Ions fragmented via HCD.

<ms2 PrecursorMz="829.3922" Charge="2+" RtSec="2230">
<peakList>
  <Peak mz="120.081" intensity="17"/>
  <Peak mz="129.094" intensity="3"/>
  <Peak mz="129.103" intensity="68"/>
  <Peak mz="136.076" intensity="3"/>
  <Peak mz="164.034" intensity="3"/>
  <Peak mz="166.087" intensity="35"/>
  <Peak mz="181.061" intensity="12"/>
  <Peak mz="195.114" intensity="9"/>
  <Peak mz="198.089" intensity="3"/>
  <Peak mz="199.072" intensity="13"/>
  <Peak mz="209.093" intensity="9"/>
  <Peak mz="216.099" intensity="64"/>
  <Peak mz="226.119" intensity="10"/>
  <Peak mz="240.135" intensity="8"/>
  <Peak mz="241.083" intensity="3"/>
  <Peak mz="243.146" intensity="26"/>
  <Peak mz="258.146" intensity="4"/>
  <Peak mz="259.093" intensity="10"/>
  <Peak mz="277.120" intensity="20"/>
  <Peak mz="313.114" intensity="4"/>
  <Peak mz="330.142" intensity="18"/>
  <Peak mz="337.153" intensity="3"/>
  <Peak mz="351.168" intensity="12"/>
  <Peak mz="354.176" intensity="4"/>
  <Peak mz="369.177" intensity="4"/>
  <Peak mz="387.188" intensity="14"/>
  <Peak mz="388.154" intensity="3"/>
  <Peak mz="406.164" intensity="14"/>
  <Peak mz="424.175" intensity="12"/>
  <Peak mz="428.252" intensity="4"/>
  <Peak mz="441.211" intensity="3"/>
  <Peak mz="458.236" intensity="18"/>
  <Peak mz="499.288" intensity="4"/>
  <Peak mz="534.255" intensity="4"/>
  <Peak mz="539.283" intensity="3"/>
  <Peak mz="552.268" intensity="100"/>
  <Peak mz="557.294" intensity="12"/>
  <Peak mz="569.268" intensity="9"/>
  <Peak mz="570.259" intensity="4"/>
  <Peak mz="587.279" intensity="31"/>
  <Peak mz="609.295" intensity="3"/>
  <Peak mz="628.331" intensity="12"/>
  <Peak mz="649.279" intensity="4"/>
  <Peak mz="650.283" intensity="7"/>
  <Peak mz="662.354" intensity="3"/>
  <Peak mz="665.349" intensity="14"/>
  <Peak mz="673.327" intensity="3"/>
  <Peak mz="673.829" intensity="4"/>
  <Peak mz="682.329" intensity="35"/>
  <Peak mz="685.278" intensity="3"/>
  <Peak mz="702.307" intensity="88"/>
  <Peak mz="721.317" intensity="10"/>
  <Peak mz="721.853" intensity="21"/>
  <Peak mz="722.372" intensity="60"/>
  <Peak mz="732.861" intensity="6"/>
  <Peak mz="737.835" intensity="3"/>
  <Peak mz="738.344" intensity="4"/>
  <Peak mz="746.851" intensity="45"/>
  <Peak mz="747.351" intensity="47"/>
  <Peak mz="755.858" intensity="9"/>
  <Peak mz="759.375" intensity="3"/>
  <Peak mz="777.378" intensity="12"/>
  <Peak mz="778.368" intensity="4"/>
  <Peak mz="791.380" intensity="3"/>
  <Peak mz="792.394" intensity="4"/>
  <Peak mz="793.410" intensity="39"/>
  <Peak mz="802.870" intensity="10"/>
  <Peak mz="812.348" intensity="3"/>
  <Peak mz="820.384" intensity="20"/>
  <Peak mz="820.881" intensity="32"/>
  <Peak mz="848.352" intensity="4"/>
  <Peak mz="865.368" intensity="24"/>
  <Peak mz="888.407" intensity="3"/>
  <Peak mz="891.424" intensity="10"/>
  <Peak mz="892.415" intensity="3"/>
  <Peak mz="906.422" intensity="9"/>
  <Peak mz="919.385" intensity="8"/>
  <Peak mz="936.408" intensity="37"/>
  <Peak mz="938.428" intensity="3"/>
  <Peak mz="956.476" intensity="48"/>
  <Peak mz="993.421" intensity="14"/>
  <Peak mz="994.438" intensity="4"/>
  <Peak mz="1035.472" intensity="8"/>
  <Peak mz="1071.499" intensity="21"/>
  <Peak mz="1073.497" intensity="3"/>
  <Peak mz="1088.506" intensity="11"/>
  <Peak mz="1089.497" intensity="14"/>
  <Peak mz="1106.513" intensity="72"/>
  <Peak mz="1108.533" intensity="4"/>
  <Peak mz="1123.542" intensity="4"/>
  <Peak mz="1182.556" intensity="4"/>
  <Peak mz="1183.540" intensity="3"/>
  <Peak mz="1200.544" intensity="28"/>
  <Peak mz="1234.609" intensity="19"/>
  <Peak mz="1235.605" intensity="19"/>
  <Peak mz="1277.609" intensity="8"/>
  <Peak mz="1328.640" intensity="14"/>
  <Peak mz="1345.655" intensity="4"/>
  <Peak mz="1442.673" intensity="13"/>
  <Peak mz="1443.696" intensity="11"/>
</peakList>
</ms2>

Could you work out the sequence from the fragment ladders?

Precursor m/z = 829.3922, charge = 2+, neutral mass = 1656.770 Da.

Here is the y series, read from the C-terminus and starting from water plus a proton (19.018):
y1 166.087: +147.069 = F
y3 424.175: +258.088 = a gap consistent with E + E
y4 552.268: +128.093 = K
y5 665.349: +113.081 = L/I
y6 722.372: +57.023 = G
y7 793.410: +71.038 = A
y8 956.476: +163.066 = Y
y9 1071.499: +115.023 = D
y10 1200.544: +129.045 = E
y11 1328.640: +128.096 = K
y12 1442.673: +114.033 = N
From the last y ion to the whole peptide (MH+): 215.10 = a gap that may be N + T, or Q + S (this step gives no order)

b series from the N-terminal end, starting value H+ (1.007):
b2 216.099: +215.092 = a gap that may be N + T, or Q + S (this step gives no order)
b3 330.142: +114.043 = N
b4 458.236: +128.094 = K
b5 587.279: +129.043 = E
b6 702.307: +115.028 = D
b7 865.368: +163.061 = Y
b8 936.408: +71.040 = A
b9 993.421: +57.013 = G
b10 1106.513: +113.092 = L/I
b11 1234.609: +128.096 = K
The gap from the last b ion to the whole peptide (MH+, less water) is 405.16, which corresponds to an unresolved gap

From these steps alone: [215.092 Da]NKEDYAGLK[258.088 Da]F. L is written for L/I.

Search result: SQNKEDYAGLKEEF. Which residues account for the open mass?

SQ weighs 215.091, for the gap of 215.092.
EE weighs 258.085, for the gap of 258.088.
Its calculated mass is 1656.763 Da, and the precursor gives 1656.770.

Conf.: secure
Peak annotations:
m/z 120.081: immonium F
m/z 136.076: immonium Y
m/z 166.087: y1
m/z 198.089: b2-H2O
m/z 199.072: b2-NH3
m/z 216.099: b2
m/z 240.135: internal KE-H2O
m/z 241.083: internal EE-H2O
m/z 243.146: internal NK
m/z 258.146: internal KE
m/z 259.093: internal EE
m/z 277.120: y2-H2O
m/z 313.114: b3-NH3
m/z 330.142: b3
m/z 369.177: internal KEE-H2O
m/z 387.188: internal KEE
m/z 406.164: y3-H2O
m/z 424.175: y3
m/z 428.252: internal GLKE
m/z 441.211: b4-NH3
m/z 458.236: b4
m/z 534.255: y4-H2O
m/z 552.268: y4
m/z 569.268: b5-H2O
m/z 587.279: b5
m/z 609.295: b11-NH3²⁺
m/z 665.349: y5
m/z 673.327: b12-H2O²⁺
m/z 673.829: b12-H2O²⁺ 13C
m/z 682.329: b12²⁺
m/z 685.278: b6-NH3
m/z 702.307: b6
m/z 722.372: y6
m/z 738.344: b13-NH3²⁺
m/z 746.851: b13²⁺
m/z 747.351: b13²⁺ 13C
m/z 793.410: y7
m/z 820.384: parent-H2O²⁺
m/z 820.881: parent-NH3²⁺
m/z 848.352: b7-NH3
m/z 865.368: b7
m/z 919.385: b8-NH3
m/z 936.408: b8
m/z 956.476: y8
m/z 993.421: b9
m/z 1071.499: y9
m/z 1088.506: b10-H2O
m/z 1089.497: b10-NH3
m/z 1106.513: b10
m/z 1200.544: y10
m/z 1234.609: b11
m/z 1235.605: b11 13C
m/z 1328.640: y11
m/z 1442.673: y12